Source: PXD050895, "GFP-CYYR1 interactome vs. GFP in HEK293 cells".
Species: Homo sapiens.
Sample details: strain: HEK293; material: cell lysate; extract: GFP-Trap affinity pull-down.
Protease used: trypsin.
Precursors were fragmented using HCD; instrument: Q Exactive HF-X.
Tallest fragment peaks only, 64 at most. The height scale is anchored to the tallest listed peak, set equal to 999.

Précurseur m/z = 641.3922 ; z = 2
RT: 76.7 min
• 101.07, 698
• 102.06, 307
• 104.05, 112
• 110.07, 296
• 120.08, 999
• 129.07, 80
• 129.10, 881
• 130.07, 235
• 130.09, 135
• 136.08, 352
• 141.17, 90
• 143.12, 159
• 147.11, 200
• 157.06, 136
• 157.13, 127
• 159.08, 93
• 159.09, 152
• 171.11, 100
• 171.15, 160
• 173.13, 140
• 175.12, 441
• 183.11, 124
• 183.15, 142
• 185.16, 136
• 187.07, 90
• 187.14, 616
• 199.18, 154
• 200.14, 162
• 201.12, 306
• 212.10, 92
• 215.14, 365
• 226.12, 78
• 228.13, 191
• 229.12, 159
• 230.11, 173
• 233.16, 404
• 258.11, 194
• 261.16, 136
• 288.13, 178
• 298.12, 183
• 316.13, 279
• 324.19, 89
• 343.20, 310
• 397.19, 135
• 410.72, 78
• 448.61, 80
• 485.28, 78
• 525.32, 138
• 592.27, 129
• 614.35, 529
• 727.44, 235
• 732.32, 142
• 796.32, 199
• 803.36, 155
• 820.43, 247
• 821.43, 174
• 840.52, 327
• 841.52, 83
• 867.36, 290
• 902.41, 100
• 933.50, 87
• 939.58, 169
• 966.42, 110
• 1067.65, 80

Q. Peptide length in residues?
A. Peptide length = 12 residues.

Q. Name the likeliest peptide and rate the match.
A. TLQVLLPDLAAK [99%]

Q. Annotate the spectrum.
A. 129.10 y1-H2O, 101.07 imm Q, 187.14 a2, 614.35 y6, 215.14 b2, 840.52 y8, 343.20 b3, 201.12 y2-NH3, 727.44 y7, 147.11 y1, 939.58 y9, 200.14 y2-H2O, 525.32 y10-H2O++, 130.09 y1-NH3, 1067.65 y10

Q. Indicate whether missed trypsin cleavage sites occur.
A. Missed cleavages: none.

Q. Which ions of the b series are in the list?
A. b2 and b3.